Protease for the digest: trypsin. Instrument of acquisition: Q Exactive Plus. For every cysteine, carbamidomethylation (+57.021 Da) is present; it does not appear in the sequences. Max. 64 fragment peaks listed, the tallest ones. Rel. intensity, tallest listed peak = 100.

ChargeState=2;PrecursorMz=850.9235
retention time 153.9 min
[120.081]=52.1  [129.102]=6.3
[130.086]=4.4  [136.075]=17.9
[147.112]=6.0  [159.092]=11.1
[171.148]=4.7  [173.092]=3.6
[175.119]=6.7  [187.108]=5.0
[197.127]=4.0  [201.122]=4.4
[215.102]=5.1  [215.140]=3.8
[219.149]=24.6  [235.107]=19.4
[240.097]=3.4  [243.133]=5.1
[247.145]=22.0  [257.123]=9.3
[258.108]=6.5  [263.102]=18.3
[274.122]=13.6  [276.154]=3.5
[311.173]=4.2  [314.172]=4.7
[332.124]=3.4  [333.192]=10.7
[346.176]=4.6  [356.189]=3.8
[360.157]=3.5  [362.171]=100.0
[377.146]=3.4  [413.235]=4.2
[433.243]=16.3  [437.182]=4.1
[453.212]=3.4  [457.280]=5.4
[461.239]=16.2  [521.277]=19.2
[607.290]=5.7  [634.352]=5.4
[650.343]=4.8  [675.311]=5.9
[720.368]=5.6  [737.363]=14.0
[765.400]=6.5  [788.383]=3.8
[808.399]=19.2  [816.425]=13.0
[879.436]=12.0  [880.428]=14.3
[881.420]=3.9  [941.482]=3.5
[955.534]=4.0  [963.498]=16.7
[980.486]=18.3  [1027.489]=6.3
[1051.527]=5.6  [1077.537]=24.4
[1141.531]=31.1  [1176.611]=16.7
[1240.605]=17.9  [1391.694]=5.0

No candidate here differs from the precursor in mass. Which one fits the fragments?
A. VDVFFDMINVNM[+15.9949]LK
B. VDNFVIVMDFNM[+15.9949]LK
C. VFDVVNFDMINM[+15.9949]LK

The answer is C, VFDVVNFDMINM[+15.9949]LK. Compare the matched b and y ions: 6 for A, 3 for B and 11 for C.

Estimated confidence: very high, 99%
Peaks accounted for: y1 (147.112) | y4 (521.277) | y5 (634.352) | y6 (765.400) | y7 (880.428) | y8 (1027.489) | y9 (1141.531) | y10 (1240.605) | b2 (247.145) | b3 (362.171) | b4 (461.239) | y1-H2O (129.102) | y1-NH3 (130.086) | y4-CH4SO (457.280) | y7-CH4SO (816.425) | y8-CH4SO (963.498) | y9-CH4SO (1077.537) | y10-CH4SO (1176.611) | a2 (219.149) | a4 (433.243) | int. DV-CO (187.108) | int. DV (215.102) | int. FD-CO (235.107) | int. FD (263.102) | int. DVV (314.172) | int. DMI (360.157) | int. NFD (377.146) | F immonium (120.081)
Another precursor seems to contribute: LCYVALDFEQEMATAASSSSLEK (3+, m/z 850.73): b2 (274.122) | y2 (276.154) | b3 (437.182) | b5 (607.290) | y7 (737.363) | y8 (808.399) | y9 (879.436) | y10 (980.486) | y11 (1051.527)